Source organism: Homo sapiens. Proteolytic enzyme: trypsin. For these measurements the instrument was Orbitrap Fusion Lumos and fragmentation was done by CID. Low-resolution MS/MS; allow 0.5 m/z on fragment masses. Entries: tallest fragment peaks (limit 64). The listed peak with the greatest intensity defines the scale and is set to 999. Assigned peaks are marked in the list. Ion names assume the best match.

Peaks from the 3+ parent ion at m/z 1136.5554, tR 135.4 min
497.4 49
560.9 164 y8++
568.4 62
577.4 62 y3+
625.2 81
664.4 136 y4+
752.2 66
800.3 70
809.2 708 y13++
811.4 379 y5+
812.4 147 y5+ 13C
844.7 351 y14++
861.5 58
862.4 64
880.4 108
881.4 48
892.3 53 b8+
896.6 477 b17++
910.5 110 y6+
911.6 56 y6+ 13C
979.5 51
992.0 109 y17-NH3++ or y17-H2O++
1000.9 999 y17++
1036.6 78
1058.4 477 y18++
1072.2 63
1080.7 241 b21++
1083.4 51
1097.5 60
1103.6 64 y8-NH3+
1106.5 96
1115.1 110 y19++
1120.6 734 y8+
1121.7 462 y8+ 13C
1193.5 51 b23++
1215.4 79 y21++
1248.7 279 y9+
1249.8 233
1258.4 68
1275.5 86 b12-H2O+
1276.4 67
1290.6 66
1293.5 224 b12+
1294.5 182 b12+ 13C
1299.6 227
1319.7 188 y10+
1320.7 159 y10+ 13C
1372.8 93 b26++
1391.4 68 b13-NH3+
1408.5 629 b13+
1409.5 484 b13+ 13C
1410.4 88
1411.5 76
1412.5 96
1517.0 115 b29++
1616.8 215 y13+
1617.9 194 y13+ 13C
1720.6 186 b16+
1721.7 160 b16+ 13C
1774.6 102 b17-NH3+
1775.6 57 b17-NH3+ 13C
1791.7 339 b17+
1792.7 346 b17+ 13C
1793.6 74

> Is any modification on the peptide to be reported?
Yes, oxidation on M5 and a TMT 6/10/11-plex tag on K30.

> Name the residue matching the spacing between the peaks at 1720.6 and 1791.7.
Peak-to-peak difference 71.1; matches alanine (A), residue mass 71.0.

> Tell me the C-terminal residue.
K (lysine).

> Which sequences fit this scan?
TPSTM(+15.99)ENDSSNLDPSQAPSLAQPLVFSNSK(+229.16) (0.99)